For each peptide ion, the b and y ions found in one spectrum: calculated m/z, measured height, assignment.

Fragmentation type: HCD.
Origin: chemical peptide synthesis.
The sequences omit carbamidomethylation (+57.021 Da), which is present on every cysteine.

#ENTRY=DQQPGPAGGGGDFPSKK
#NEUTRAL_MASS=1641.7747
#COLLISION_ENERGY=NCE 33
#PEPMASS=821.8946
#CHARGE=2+
636.323,100 <y14^2>
1271.638,88 <y14>
244.093,60 <b2>
949.474,30 <y10>
606.361,30 <y5>
559.285,25 <y12^2>
459.293,25 <y4>
372.151,24 <b3>
1117.564,20 <y12>
1174.585,17 <y13>
587.796,17 <y13^2>
892.452,11 <y9>
1020.511,7 <y11>
835.431,7 <y8>
147.113,5 <y1>
275.208,4 <y2>
778.409,4 <y7>
362.240,4 <y3>
700.352,2 <y15^2>
694.315,2 <b7>
526.226,2 <b5>
764.381,2 <y16^2>
475.241,2 <y10^2>
721.388,1 <y6>
510.759,1 <y11^2>
751.337,1 <b8>
1184.497,1 <b13>
1037.428,1 <b12>

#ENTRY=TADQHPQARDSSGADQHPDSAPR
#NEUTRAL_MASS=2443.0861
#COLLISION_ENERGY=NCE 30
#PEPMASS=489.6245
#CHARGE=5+
631.293,100 <y18^3>
642.321,73 <y6>
321.664,33 <y6^2>
454.223,21 <y8^2>
676.979,18 <y19^3>
604.276,18 <b11^2>
430.241,17 <y4>
173.092,15 <b2>
545.268,9 <y5>
390.193,7 <y7^2>
598.942,6 <y17^3>
769.335,6 <b15^2>
556.256,4 <y16^3>
553.237,4 <b5>
720.311,4 <y14^2>
575.765,4 <y11^2>
619.281,3 <y12^2>
288.119,3 <b3>
650.289,3 <b6>
175.119,2 <y1>
425.196,2 <b8^2>
343.209,2 <y3>
560.760,2 <b10^2>

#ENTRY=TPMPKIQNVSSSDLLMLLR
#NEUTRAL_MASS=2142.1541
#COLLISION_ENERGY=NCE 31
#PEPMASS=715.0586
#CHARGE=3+
1134.619,100 <y10>
645.412,58 <y5>
532.328,55 <y4>
1047.587,52 <y9>
960.555,36 <y8>
758.496,34 <y6>
907.514,34 <y16^2>
873.523,28 <y7>
910.482,27 <b8>
199.108,26 <b2>
401.287,20 <y3>
693.340,18 <b13^2>
505.279,17 <b9^2>
175.119,16 <y1>
330.148,14 <b3>
455.744,13 <b8^2>
796.439,12 <b7>
288.203,11 <y2>
973.034,11 <y17^2>
1009.550,11 <b9>
548.795,10 <b10^2>
1233.687,6 <y11>
668.380,5 <b6>
1347.730,4 <y12>
858.987,4 <y15^2>
1096.582,3 <b10>
749.882,3 <b14^2>
1021.560,3 <y18^2>
806.424,3 <b15^2>
592.311,3 <b11^2>
555.296,3 <b5>
1385.673,2 <b13>
427.201,2 <b4>
398.723,2 <b7^2>
1475.789,2 <y13>
1588.873,1 <y14>
871.944,1 <b16^2>
379.751,1 <y6^2>

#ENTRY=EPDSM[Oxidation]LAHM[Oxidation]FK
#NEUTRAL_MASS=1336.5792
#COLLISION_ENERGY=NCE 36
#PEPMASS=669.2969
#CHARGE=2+
578.276,100 <y4>
441.217,95 <y3>
649.313,86 <y5>
294.181,68 <y2>
147.113,65 <y1>
762.397,60 <y6>
604.776,17 <y10^2>
498.736,13 <y8^2>
556.249,11 <y9^2>
1111.491,9 <y9>
909.432,9 <y7>
996.464,8 <y8>
455.220,6 <y7^2>
325.160,5 <y5^2>
227.103,4 <b2>

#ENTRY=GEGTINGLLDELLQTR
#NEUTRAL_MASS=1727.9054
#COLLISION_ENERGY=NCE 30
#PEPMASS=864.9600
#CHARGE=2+
987.547,100 <y8>
1271.695,95 <y11>
1157.652,79 <y10>
874.463,57 <y7>
404.225,33 <y3>
1100.631,28 <y9>
759.436,25 <y6>
1384.779,23 <y12>
517.309,19 <y4>
630.393,16 <y5>
276.167,16 <y2>
187.071,16 <b2>
244.093,14 <b3>

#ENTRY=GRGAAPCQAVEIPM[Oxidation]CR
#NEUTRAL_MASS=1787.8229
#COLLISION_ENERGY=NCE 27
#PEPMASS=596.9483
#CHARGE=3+
579.238,100 <y4>
435.206,88 <b9^2>
821.364,71 <y6>
399.687,37 <b8^2>
484.740,37 <b10^2>
692.322,35 <y5>
549.261,34 <b11^2>
920.433,30 <y7>
869.405,29 <b9>
413.226,26 <b5>
290.123,20 <y4^2>
991.470,18 <y8>
1097.516,18 <b11>
335.658,15 <b7^2>
798.368,14 <b8>
670.309,14 <b7>
605.803,12 <b12^2>
255.643,10 <b6^2>
175.119,7 <y1>
968.473,6 <b10>
1210.600,6 <b12>
346.665,3 <y5^2>
1119.529,3 <y9>
411.186,3 <y6^2>
460.720,2 <y7^2>
335.150,2 <y2>

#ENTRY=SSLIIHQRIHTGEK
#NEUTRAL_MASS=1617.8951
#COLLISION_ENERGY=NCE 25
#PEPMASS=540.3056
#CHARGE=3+
609.839,100 <y10^2>
666.381,99 <y11^2>
722.923,73 <y12^2>
553.297,46 <y9^2>
288.155,19 <b3>
175.071,17 <b2>
484.767,16 <y8^2>
736.902,15 <b13^2>
401.239,12 <b4>
766.439,12 <y13^2>
147.113,8 <y1>
468.275,3 <b8^2>
434.225,3 <y4>
651.382,3 <b6>
514.324,3 <b5>
571.283,2 <y5>
672.381,2 <b12^2>
420.738,2 <y7^2>
524.817,2 <b9^2>
840.469,2 <y7>
593.346,2 <b10^2>
684.367,1 <y6>
333.177,1 <y3>
643.870,1 <b11^2>
276.155,1 <y2>
779.441,1 <b7>
968.527,1 <y8>
1105.586,1 <y9>